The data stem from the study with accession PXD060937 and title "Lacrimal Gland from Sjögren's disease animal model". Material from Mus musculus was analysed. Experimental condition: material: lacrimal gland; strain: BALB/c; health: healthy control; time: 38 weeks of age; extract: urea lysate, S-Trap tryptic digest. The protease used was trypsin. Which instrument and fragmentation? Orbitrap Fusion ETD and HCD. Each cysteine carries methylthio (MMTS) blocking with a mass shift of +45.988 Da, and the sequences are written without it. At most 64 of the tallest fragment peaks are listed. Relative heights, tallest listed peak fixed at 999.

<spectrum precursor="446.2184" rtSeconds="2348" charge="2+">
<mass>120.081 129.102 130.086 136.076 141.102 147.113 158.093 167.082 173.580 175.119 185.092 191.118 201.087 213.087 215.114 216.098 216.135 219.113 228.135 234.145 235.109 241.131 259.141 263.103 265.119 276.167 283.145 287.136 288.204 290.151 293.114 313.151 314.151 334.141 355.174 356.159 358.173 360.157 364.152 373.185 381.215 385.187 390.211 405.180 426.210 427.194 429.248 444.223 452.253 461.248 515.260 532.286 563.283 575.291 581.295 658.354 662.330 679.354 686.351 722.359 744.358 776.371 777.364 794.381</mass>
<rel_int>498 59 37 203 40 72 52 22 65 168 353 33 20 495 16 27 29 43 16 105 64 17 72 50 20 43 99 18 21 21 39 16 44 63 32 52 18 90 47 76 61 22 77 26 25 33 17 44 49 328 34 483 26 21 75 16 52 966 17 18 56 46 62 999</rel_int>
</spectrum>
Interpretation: PDFAANTR (99%)
PTMs: none | Molecular formula: C38H58N12O13 | Theoretical neutral mass: 890.4246 Da | Error: -2.7 ppm | Cleavages seen: 7 of 7 | Species: Mus musculus
Annotation: 175.119: y1 | 276.167: y2 | 390.211: y3 | 461.248: y4 | 532.286: y5 | 679.354: y6 | 794.381: y7 | 213.087: b2 | 360.157: b3 | 158.093: y1-NH3 | 259.141: y2-NH3 | 373.185: y3-NH3 | 444.223: y4-NH3 | 515.260: y5-NH3 | 662.330: y6-NH3 | 776.371: y7-H2O | 185.092: a2 | 191.118: internal FA-CO | 216.098: internal NT | 219.113: internal FA | 235.109: internal DF-CO | 263.103: internal DF | 287.136: internal ANT | 290.151: internal FAA | 334.141: internal DFA | 358.173: internal AANT | 405.180: internal DFAA | 120.081: imm. F